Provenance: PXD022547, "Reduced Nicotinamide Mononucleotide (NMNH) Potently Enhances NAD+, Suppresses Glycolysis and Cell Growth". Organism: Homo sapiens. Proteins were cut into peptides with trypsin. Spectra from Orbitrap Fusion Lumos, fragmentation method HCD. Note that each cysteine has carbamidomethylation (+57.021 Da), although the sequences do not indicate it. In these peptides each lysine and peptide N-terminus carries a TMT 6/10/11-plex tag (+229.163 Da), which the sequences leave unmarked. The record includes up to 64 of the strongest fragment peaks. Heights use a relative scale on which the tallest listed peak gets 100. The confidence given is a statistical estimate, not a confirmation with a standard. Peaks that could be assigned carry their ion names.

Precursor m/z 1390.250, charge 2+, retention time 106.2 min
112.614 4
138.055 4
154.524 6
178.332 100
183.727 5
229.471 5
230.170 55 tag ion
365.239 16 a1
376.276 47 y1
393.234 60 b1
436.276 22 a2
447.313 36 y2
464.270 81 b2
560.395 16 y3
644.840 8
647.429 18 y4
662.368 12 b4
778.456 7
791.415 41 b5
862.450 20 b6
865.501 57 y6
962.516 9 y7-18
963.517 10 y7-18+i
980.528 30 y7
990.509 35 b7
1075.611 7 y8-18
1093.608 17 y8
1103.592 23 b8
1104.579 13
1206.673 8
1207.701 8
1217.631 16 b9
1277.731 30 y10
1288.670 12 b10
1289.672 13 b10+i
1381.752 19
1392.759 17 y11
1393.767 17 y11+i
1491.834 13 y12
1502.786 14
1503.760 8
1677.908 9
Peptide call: YAPTEAQLNAVDALIDSMSLAK
Reliability: high, 99%
Lower-ranked matches: none found
Mods: only the fixed ones
Chemical formula: C117[13C]8H205N27[15N]2O39S
Share of listed intensity explained: 77%
Bonds covered: 18 of 21
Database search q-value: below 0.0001
Stretches of unproven order: P3-T4, A13-L14, S17-M18